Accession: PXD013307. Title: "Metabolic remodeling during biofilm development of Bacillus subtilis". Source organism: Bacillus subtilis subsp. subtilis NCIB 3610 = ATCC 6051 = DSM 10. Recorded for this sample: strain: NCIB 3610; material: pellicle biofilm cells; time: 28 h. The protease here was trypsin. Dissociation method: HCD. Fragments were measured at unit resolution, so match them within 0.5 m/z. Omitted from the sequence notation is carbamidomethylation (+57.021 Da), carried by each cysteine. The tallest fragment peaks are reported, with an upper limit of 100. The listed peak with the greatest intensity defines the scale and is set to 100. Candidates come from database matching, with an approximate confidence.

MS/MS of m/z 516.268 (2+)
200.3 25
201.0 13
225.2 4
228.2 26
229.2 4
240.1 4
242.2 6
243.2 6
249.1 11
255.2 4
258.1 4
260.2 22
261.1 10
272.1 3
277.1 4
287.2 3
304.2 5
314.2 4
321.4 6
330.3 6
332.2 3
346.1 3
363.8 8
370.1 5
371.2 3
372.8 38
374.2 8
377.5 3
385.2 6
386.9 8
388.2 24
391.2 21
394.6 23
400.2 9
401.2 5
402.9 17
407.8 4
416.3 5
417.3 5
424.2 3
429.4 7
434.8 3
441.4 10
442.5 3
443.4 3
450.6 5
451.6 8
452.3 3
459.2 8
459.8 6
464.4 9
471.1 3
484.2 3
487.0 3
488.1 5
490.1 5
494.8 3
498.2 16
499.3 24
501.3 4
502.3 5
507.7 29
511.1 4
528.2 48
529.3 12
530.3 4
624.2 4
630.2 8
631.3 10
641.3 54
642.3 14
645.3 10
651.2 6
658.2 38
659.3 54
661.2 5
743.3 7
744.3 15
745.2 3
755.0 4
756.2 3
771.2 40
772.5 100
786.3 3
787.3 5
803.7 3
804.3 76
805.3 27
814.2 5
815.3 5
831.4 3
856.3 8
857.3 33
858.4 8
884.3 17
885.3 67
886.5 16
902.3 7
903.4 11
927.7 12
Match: NLYLSHER - confident, 99%
Molecular formula: C45H70N14O14
Theoretical neutral mass: 1030.5196 Da
Explained intensity: 27%
Bonds covered: 5 of 7
Protein match: Penicillin-binding protein 4 (pbpD, P40750)
Precursor neutral mass: 1030.521 Da
Peak identities: y2 304.2; y4 528.2; y5 641.3; y6 804.3; y6++ 402.9; b2 228.2; b3 391.2; b7 857.3; y3-NH3 424.2; y4-NH3 511.1; y6-NH3 787.3; y4 isotope 529.3; y5 isotope 642.3; y6 isotope 805.3; b7 isotope 858.4